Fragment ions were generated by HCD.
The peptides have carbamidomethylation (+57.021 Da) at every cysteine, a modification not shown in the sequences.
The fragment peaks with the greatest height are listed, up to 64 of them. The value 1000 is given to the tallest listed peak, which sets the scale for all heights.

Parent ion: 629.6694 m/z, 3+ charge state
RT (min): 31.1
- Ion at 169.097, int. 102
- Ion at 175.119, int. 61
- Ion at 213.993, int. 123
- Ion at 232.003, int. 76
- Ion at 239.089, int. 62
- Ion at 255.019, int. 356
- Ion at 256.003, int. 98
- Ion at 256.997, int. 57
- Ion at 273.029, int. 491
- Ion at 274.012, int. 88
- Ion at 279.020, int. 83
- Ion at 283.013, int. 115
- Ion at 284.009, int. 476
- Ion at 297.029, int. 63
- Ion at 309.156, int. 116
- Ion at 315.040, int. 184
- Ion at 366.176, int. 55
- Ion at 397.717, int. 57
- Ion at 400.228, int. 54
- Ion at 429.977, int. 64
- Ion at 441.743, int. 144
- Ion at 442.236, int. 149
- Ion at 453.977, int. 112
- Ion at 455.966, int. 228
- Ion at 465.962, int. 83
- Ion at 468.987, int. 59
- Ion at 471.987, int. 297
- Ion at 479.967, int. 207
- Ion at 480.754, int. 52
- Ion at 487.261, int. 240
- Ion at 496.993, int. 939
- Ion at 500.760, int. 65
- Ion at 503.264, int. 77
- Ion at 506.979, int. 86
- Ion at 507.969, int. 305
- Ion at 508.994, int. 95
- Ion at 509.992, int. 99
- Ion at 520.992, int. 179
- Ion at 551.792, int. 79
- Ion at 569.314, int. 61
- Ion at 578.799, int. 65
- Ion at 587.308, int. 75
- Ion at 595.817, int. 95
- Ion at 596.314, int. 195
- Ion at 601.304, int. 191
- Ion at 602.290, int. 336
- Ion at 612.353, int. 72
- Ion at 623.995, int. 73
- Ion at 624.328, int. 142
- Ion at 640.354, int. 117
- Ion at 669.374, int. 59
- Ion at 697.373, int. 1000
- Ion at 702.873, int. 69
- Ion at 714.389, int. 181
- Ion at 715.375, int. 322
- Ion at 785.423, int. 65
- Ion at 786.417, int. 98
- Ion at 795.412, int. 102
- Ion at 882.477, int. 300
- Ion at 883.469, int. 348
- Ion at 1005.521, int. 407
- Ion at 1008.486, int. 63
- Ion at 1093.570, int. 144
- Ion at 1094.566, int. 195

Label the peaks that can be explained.
175.119 [y(1)], 487.261 [y(5)], 601.304 [y(6)], 714.389 [y(7)], 785.423 [y(8)], 882.477 [y(9)], 441.743 [y(9)^2], 1093.570 [y(11)], 595.817 [y(12)^2], 624.328 [y(13)^2], 569.314 [b(6)], 640.354 [b(7)], 697.373 [b(8)], 397.717 [b(9)^2], 1005.521 [b(11)], 503.264 [b(11)^2], 551.792 [b(12)^2], 587.308 [b(13)^2], 578.799 [b(13)-NH3^2], 612.353 [a(7)], 669.374 [a(8)], 623.995 [p-NH3^3], 309.156 [int PPN], 366.176 [int GPPN], 1094.566 [y(11) iso1]

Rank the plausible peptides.
RQAVGGAGPPNPAINGSAPR
Est. probability: 99%
Lower-ranked matches: nothing close